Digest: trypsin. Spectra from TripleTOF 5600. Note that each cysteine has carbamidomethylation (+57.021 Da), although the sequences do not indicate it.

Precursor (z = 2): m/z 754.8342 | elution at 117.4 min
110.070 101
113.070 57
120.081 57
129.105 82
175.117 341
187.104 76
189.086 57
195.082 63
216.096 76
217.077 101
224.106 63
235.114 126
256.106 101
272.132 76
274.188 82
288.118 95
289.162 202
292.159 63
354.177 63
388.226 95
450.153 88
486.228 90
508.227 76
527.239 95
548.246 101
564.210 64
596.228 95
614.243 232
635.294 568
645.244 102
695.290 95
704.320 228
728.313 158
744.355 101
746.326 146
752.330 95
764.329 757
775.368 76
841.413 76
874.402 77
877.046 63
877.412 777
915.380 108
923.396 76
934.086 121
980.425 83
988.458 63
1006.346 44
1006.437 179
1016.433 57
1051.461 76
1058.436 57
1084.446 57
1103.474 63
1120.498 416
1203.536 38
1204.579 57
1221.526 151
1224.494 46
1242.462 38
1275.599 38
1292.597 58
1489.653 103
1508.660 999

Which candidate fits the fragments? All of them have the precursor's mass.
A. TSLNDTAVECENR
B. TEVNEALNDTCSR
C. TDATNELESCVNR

Candidate C.

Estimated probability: 99%
Assignments: {"y1": 175.117, "a2": 189.086, "int. TN": 216.096, "b2": 217.077, "y2-NH3": 272.132, "b3": 288.118, "y2": 289.162, "y3": 388.226, "b6-H2O": 614.243, "y5": 635.294, "y12-H2O^2+": 695.290, "y12^2+": 704.320, "b7-NH3": 728.313, "parent-NH3^2+": 746.326, "y6": 764.329, "y7": 877.412, "y8-H2O": 988.458, "y8": 1006.437, "y9-NH3": 1103.474, "y9": 1120.498, "y10-H2O": 1203.536, "y10": 1221.526, "y11": 1292.597, "parent": 1508.660}